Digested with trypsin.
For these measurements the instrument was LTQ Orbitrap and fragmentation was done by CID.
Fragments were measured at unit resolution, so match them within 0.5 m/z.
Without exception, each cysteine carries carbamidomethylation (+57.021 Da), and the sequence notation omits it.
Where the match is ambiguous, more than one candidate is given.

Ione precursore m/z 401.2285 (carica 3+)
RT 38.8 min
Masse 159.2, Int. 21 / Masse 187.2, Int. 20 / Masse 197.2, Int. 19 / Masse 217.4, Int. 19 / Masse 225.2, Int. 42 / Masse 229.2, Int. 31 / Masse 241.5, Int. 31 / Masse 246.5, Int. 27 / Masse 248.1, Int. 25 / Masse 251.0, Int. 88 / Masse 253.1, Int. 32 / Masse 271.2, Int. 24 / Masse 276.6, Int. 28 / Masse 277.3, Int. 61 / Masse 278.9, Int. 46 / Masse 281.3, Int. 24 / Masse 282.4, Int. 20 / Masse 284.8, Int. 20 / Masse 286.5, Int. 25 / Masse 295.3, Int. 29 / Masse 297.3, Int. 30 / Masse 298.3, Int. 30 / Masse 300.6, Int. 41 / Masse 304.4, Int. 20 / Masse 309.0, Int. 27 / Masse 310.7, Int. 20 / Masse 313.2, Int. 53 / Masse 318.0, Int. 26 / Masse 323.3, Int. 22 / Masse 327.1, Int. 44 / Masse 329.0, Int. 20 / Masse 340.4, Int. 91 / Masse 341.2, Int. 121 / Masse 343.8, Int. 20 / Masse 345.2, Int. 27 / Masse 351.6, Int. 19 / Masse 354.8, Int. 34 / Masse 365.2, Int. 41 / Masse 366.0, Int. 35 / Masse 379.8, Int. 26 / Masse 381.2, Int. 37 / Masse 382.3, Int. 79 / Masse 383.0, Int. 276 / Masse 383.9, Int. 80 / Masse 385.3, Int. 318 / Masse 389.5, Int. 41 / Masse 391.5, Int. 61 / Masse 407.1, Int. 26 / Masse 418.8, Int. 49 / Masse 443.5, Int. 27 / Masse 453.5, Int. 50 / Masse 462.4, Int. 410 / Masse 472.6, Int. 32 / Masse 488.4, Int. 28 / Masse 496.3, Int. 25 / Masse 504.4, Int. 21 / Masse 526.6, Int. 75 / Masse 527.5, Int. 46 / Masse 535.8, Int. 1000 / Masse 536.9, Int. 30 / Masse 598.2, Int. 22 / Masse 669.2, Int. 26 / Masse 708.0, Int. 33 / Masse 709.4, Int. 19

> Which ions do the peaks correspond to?
462.4  y8++
535.8  y9++ +F
251.0  a2

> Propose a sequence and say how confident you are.
MFSKLTSLFK
Chance of being right: 0.95

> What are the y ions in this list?
y8 and y9.

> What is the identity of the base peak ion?
m/z 535.8 = y9++; the last 9 residues (FSKLTSLFK), charge 2+.

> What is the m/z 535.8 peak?
The m/z 535.8 peak is y9++, meaning the last 9 residues (FSKLTSLFK), charge 2+.

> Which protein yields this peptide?
Uncharacterized protein (C8U37_107110, A0A2T5ILN5), residues 1 to 10.